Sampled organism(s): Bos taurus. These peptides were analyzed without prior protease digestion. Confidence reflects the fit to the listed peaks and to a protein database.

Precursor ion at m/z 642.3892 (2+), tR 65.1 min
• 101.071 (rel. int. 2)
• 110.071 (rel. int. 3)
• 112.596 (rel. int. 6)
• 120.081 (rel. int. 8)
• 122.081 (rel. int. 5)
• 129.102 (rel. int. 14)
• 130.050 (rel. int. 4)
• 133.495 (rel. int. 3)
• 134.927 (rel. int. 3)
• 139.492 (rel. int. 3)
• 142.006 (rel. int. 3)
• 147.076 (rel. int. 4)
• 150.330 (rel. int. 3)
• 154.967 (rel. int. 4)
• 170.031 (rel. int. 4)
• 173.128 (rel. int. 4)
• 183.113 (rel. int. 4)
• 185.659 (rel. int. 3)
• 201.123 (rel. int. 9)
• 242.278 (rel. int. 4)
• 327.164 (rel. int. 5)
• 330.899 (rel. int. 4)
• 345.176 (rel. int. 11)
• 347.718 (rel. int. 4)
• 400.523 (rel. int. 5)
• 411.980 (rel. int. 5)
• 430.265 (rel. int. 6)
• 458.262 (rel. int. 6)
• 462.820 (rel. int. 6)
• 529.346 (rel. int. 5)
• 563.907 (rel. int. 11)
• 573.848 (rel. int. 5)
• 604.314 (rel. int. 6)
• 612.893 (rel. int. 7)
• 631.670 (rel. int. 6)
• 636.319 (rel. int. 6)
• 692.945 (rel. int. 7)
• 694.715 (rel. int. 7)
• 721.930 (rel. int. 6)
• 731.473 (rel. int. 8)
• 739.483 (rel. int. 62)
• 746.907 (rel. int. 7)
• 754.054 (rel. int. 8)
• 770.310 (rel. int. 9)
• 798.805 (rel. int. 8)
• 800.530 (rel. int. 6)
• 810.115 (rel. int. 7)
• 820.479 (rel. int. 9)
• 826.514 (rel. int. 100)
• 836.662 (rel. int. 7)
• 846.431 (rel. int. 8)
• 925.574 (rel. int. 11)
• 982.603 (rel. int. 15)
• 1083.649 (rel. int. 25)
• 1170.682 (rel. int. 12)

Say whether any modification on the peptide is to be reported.
No reportable modification.

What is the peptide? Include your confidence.
  ISTGVSPLALIRG (prob. 0.99)

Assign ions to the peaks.
y5 at 529.346, y7 at 739.483, y8 at 826.514, y9 at 925.574, y10 at 982.603, y11 at 1083.649, y12 at 1170.682, b2 at 201.123, b5 at 458.262, b2-18 at 183.113, a2 at 173.128, a5 at 430.265, int(STGV) at 345.176

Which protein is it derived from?
Apolipoprotein B (APOB, E1BNR0), residues 215 to 227.

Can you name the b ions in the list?
b2 and b5.

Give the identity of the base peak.
m/z 826.514 is assigned as y8, that is, the last 8 residues (SPLALIRG), charge 1+.